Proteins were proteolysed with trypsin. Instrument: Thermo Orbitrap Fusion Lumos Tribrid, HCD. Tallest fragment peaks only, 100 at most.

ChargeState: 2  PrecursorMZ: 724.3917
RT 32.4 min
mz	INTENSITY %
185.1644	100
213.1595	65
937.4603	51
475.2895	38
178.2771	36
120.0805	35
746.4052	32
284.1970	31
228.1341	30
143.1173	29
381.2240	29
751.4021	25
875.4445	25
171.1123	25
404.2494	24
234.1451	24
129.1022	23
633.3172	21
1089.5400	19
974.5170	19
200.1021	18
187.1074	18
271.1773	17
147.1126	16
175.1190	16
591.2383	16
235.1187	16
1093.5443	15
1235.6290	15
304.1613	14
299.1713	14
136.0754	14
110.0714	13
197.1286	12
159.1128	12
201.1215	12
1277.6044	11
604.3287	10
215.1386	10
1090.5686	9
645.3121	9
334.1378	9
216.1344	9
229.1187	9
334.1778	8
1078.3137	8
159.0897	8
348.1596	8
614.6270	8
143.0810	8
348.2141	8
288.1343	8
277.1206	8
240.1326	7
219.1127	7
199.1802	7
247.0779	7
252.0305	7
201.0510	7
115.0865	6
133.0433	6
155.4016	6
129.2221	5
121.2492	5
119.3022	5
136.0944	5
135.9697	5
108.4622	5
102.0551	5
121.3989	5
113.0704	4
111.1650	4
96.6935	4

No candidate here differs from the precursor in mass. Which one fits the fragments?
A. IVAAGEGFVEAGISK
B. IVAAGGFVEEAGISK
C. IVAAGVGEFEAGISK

Answer C: IVAAGVGEFEAGISK. Compare the matched b and y ions: 9 for A, 9 for B and 11 for C.

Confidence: 99%
Fragment annotation:
- 147.11: y1+
- 234.15: y2+
- 404.25: y4+
- 475.29: y5+
- 604.33: y6+
- 751.40: y7+
- 937.46: y9+
- 1093.54: y11+
- 1235.63: y13+
- 213.16: b2+
- 284.20: b3+
- 129.10: y1-H2O+
- 216.13: y2-H2O+
- 185.16: a2+
- 200.10: AAG internal
- 228.13: AGV internal
- 299.17: VAAG internal
- 334.14: GEF internal
- 102.06: immonium E
- 120.08: immonium F